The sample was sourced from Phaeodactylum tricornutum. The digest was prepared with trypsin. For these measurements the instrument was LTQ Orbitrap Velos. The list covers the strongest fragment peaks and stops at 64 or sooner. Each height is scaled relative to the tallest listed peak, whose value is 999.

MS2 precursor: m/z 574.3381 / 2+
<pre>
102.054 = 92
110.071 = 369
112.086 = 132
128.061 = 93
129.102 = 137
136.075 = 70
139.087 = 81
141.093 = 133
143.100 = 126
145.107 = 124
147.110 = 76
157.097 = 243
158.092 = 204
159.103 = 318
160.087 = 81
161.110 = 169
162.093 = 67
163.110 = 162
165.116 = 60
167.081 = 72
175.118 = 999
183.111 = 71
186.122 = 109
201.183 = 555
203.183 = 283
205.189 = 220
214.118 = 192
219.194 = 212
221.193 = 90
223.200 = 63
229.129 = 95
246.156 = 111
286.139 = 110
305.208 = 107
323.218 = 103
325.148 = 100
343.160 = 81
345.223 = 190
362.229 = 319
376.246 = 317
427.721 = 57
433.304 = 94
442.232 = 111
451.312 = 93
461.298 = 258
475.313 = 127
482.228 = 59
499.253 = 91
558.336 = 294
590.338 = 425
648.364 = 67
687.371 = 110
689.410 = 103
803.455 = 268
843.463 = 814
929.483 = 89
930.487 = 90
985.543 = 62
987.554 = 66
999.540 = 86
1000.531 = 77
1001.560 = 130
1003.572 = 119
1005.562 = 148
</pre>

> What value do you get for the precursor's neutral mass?
1146.662 Da [(m/z − 1.00728) × 2].

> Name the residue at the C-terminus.
Arginine, symbol R.

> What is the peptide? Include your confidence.
* [iTRAQ8plex]-GVQ[Deamidated]VNVAR - 99%

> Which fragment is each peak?
112.086 imm(R-NH3) | 158.092 y1-NH3 | 175.118 y1 | 229.129 y2-NH3 | 246.156 y2 | 343.160 internal-Q[Deamidated]VN | 345.223 y3 | 362.229 b1 | 433.304 a2 | 442.232 y4-NH3 | 461.298 b2 | 558.336 y5 | 590.338 b3 | 687.371 y6 | 689.410 b4 | 803.455 b5

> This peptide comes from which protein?
Uncharacterized protein (PHATRDRAFT_49764, B7GBT9), residues 154 to 161.

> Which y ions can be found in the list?
y1, y2, y3, y5 and y6.